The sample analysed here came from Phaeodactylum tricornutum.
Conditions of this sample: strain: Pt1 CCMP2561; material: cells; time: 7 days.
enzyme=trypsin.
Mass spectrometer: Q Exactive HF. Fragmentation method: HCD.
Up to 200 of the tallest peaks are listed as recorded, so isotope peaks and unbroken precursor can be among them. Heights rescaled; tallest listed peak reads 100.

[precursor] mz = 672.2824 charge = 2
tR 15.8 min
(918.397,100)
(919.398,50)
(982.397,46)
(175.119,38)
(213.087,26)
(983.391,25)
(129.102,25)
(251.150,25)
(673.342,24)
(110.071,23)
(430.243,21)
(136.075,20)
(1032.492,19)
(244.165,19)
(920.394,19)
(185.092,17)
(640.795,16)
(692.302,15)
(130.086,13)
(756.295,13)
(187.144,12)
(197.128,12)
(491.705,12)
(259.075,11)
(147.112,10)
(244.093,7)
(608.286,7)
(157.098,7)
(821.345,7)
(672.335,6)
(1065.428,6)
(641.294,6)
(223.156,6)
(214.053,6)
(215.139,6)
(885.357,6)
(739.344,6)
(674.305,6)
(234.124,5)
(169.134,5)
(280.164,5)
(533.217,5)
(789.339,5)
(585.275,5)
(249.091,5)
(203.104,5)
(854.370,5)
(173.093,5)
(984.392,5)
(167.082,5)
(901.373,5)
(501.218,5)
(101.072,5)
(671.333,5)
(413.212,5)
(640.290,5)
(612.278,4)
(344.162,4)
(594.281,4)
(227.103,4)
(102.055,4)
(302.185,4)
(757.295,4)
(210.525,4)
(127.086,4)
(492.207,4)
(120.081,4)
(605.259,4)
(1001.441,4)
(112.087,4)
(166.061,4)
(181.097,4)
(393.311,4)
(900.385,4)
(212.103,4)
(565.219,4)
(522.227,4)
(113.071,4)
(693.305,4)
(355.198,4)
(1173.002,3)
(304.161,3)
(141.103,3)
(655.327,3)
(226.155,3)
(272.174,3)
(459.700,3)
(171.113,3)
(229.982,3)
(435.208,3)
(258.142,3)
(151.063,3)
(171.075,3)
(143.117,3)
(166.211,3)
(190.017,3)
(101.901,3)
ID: LTM[+15.9949]PESM[+15.9949]SMER
Estimated probability: 0.95
Modifications: oxidation on M3 and oxidation on M7 | Molecular formula: C52H90N14O21S3 | Calculated monoisotopic mass: 1342.5567 Da | Mass error: -4.8 ppm | Matched intensity: 45% | From protein: Tryptophan synthase beta chain-like PALP domain-containing protein (PTTT1_LOCUS30265, A0A8J9T8I4) | Residues: 105-115 | Neutral mass: 1342.550 Da
Peaks accounted for:
102.06	immonium E
112.09	immonium R-17
175.12	y1
187.14	a2
197.13	b2-18
215.14	b2
304.16	y2
344.16	b3-18
435.21	y3
459.70	y8-64^2
491.71	y8^2
492.21	y8^2+i
522.23	y4
533.22	y9-64^2
565.22	y9^2
640.29	precursor-64^2
692.30	y6-64
693.31	y6-64+i
756.30	y6
757.30	y6+i
821.35	y7-64
885.36	y7
918.40	y8-64
919.40	y8-64+i
920.39	y8-64+2i
982.40	y8
983.39	y8+i
984.39	y8+2i
1065.43	y9-64